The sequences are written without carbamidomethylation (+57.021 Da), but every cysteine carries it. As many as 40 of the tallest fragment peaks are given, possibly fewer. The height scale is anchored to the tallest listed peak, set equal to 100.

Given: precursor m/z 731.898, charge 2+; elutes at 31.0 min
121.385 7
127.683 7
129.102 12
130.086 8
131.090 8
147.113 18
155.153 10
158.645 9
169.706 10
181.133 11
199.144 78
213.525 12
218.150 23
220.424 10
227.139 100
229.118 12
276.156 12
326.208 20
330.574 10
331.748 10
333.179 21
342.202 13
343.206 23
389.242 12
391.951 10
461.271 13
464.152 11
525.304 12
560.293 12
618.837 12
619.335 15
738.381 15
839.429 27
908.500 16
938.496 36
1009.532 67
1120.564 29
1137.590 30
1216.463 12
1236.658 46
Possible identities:
#1 (+42.01)-AIVQAVTNYKDAK (confidence 0.75)
Neutral mass: 1461.781 Da
Fragment matches:
121.385 7 ?
127.683 7 ?
129.102 12 y_1-H2O
130.086 8 y_1-NH3
131.090 8 ?
147.113 18 y_1
155.153 10 ?
158.645 9 ?
169.706 10 ?
181.133 11 ?
199.144 78 a_2
213.525 12 ?
218.150 23 y_2
220.424 10 ?
227.139 100 b_2
229.118 12 ?
276.156 12 ?
326.208 20 b_3
330.574 10 ?
331.748 10 ?
333.179 21 y_3
342.202 13 ?
343.206 23 ?
389.242 12 ?
391.951 10 ?
461.271 13 y_4
464.152 11 ?
525.304 12 b_5
560.293 12 y_10-H2O++
618.837 12 y_11++
619.335 15 y_11++ iso1
738.381 15 y_6
839.429 27 y_7
908.500 16 ?
938.496 36 y_8
1009.532 67 y_9
1120.564 29 y_10-NH3
1137.590 30 y_10
1216.463 12 ?
1236.658 46 y_11

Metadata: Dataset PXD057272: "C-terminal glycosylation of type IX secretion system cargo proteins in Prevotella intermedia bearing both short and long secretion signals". Sample organism: Prevotella intermedia ATCC 25611 = DSM 20706. The enzyme used for digestion was trypsin. MS/MS acquired on Orbitrap Fusion Lumos.